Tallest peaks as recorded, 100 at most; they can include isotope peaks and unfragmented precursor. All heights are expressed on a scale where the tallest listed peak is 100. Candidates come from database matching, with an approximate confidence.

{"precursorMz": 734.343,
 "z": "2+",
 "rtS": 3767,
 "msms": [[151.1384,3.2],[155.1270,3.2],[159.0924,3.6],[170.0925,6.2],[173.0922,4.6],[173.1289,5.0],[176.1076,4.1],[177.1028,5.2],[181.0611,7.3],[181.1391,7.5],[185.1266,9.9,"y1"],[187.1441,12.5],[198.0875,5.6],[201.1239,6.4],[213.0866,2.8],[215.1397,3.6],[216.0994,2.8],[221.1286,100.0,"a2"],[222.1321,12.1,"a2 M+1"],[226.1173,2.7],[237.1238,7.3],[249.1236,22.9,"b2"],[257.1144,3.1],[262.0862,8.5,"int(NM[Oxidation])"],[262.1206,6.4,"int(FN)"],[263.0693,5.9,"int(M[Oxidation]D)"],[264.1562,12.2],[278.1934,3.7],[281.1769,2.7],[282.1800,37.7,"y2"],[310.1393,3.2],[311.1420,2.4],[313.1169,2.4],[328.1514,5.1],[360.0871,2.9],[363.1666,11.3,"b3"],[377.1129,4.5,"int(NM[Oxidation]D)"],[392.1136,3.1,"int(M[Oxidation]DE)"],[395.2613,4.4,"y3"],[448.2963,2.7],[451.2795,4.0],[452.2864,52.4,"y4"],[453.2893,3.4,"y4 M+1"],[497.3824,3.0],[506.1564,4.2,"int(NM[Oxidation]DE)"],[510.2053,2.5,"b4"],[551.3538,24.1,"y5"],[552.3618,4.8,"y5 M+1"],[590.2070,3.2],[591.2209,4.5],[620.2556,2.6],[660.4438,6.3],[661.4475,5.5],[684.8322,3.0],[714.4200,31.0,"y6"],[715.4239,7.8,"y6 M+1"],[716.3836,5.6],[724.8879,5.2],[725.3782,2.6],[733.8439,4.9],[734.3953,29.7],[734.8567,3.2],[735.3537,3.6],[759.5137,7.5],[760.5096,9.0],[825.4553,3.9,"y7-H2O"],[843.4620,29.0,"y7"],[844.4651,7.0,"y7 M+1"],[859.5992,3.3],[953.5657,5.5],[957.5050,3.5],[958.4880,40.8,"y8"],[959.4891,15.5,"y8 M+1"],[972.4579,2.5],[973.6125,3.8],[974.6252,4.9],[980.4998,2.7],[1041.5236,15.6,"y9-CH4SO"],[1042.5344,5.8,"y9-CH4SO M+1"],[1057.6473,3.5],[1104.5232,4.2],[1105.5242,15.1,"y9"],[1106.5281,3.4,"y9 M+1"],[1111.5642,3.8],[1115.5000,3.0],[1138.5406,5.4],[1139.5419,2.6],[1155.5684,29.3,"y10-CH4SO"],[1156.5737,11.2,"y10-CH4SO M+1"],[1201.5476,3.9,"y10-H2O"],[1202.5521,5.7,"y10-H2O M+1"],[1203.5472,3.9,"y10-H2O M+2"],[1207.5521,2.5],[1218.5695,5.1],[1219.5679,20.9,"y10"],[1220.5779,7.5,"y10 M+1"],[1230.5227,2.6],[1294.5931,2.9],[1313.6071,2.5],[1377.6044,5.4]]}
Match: TFNM[Oxidation]DEYVGLPR[Label:13C(6)15N(4)] 99%
Elemental formula: C58[13C]6H96N12[15N]4O21S | Calculated monoisotopic mass: 1466.6739 Da | Intensity explained: 65% | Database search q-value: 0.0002 | Observed mass: 1466.671 Da | Residues whose order the peaks leave open: T1-F2

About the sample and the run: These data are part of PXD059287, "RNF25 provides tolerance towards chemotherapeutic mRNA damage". The sample was prepared from Homo sapiens. SILAC HAP1 lysates (RIPA, 500 mM NaCl, sonication) pooled 1:1:1, acetone precipitated, trypsin digested; diGly antibody or TiO2 enrichment, SCX fractionation, StageTips; nanoLC C18 55 cm, DDA top15 HCD on Orbitrap. Protein digestion was performed with trypsin. Acquisition details: instrument Q Exactive Plus, fragmentation HCD.